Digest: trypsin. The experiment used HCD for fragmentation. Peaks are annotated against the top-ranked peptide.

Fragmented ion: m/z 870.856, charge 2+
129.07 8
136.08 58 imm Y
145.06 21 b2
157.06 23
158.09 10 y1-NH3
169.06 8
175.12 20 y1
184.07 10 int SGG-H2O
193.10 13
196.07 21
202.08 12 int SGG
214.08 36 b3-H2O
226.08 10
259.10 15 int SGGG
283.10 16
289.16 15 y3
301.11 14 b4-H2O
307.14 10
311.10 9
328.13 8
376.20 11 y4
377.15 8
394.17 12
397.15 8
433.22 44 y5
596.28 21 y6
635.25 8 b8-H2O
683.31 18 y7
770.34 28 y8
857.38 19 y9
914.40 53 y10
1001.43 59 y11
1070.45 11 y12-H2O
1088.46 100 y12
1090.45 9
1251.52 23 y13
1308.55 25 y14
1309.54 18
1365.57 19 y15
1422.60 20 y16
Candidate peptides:
1. GSSSGGGYSSGSSSYGSGGR, probability 0.99
Modified residues: none | Elemental formula: C67H101N23O32 | Monoisotopic mass: 1739.6983 Da | Share of listed intensity explained: 79% | Observed mass: 1739.697 Da | Order taken from the database: G1-S2